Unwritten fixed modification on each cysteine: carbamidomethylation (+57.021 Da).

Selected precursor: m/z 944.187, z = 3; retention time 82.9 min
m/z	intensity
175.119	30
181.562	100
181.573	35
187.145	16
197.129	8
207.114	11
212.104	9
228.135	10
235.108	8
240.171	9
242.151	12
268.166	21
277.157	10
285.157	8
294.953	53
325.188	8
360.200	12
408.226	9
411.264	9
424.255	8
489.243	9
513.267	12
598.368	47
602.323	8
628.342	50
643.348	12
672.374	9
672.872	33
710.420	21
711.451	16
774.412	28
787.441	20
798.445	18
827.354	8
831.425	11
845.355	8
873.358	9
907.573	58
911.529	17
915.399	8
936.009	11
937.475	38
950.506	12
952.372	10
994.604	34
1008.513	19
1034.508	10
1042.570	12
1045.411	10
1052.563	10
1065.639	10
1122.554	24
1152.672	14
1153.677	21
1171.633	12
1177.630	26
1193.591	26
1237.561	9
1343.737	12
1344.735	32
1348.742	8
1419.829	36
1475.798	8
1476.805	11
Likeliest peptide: SFYTASPLLSSGSIPK[+42.0106]SASPVLPGVK[+42.0106]R (0.40)
Precursor neutral mass: 2829.539 Da
Labelled peaks:
ion	m/z
y8	907.57
y5	598.37
y13	1419.83
y9	994.60
y1	175.12
b12-H2O	1193.59
int LPG	268.17
y13^2+	710.42
y6	711.45
y11	1152.67
int PK[+42.0106]SAS	513.27
b16-NH3^2+	831.43
a2	207.11
y10	1065.64
b2	235.11
int PGVK[+42.0106]	424.26

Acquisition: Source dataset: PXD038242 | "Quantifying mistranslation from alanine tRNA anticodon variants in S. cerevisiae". Sample source (organism): Saccharomyces cerevisiae. Sample details: material: cells; medium: medium lacking leucine and uracil. The proteins were cleaved with trypsin. Run on Orbitrap Eclipse, fragmented with HCD.